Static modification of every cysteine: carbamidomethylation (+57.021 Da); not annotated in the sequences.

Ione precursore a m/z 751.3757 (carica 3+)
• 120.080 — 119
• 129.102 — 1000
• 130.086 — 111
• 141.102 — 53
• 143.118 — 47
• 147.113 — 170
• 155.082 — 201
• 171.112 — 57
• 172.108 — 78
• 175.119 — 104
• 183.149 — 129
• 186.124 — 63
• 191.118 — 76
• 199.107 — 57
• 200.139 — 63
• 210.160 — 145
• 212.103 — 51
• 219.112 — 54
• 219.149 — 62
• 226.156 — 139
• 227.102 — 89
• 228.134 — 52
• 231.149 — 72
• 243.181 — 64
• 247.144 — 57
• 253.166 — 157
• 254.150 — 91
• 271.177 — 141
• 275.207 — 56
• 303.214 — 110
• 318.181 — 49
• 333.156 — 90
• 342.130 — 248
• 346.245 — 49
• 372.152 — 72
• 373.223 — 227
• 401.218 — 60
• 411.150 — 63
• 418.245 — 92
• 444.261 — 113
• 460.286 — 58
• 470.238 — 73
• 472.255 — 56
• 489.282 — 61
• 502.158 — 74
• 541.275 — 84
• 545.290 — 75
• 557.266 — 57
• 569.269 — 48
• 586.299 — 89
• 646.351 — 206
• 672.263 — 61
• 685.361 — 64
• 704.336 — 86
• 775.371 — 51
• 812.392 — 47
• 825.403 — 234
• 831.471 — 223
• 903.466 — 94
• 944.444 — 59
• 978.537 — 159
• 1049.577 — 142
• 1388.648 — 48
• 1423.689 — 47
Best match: (carb)-KVFANPEDCVAFGKGENAKK
Conf.: very high, 99%
PTMs: carbamylation on the N-terminus
Elemental formula: C98H154N28O31S
Matched intensity: 60%
Taxon: Homo sapiens
Explained peaks: 147.113 = y1 | 275.207 = y2 | 346.245 = y3 | 460.286 = y4 | 646.351 = y6 | 831.471 = y8 | 978.537 = y9 | 1049.577 = y10 | 1423.689 = y13 | 825.403 = y15(2+) | 172.108 = b1 | 271.177 = b2 | 418.245 = b3 | 489.282 = b4 | 944.444 = b8 | 129.102 = y1-H2O | 130.086 = y1-NH3 | 253.166 = b2-H2O | 254.150 = b2-NH3 | 401.218 = b3-NH3 | 472.255 = b4-NH3 | 586.299 = b5-NH3 | 812.392 = b7-NH3 | 243.181 = a2 | 318.181 = int(VFA) | 333.156 = int(FAN) | 342.130 = int(PED) | 372.152 = int(GENA) | 502.158 = int(PEDC) | 672.263 = int(PEDCVA) | 120.080 = imm. F

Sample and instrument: Source species: Homo sapiens. Experimental condition: clinical group: histologically normal; time: fetal; material: testis; extract: basic reversed-phase peptide fractionation; method: basic reversed-phase fractionation, LTQ Orbitrap Elite; fraction: 13. The peptides result from digestion with trypsin. Tandem mass spectra were obtained by HCD.